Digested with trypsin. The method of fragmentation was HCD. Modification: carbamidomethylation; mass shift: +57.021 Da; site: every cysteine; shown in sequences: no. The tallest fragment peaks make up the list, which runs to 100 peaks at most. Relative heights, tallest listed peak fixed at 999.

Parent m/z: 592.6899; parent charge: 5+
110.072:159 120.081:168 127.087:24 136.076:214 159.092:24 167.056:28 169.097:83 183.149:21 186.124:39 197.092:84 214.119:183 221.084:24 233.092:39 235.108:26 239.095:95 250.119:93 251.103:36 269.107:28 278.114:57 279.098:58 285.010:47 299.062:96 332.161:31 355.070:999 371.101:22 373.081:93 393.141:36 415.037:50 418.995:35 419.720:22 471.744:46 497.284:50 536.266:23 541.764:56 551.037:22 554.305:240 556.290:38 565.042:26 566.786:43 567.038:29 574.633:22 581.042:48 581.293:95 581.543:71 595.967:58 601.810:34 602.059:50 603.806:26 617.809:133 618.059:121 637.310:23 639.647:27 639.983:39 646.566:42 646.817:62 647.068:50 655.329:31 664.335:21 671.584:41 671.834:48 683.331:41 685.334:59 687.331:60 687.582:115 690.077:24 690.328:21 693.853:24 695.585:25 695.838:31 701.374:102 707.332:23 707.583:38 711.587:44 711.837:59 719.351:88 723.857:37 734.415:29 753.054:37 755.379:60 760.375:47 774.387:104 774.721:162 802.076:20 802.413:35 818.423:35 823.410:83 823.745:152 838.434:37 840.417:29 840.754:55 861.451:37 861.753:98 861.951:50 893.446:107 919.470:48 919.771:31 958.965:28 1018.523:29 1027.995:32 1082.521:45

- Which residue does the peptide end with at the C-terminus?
  That is arginine (R).

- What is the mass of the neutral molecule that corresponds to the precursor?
  By the relation M = (m/z − 1.00728) × 5, M is 2958.413 Da.

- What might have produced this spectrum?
  1) VNYDFGPIHMPLEHNLPM[Oxidation]HFGPQPR	99%

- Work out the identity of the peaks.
  imm. H = 110.072, imm. F = 120.081, imm. Y = 136.076, a2 = 186.124, b2-NH3 = 197.092, b2 = 214.119, internal NYD = 393.141, y7++ = 419.720, y4 = 497.284, y9++ = 541.764, y5 = 554.305, y15+++ = 595.967, y16+++ = 639.647, y16+++ isotope = 639.983, y11-NH3++ = 646.817, y11++ = 655.329, y17+++ = 685.334, y6 = 701.374, y12++ = 723.857, y19+++ = 755.379, y20+++ = 774.387, y20+++ isotope = 774.721, y21+++ = 823.410, y21+++ isotope = 823.745, y7 = 838.434, y15-CH4SO++ = 861.451, y22+++ = 861.753, y15-CH4SO++ isotope = 861.951, y15++ = 893.446, y16++ = 958.965, y9-CH4SO = 1018.523, y9 = 1082.521
Probable co-eluting peptide: NVRFDQVTVYYFAR (3+), giving y4 = 556.290, y5 = 719.351, b6 = 760.375, y6 = 818.423, y7 = 919.470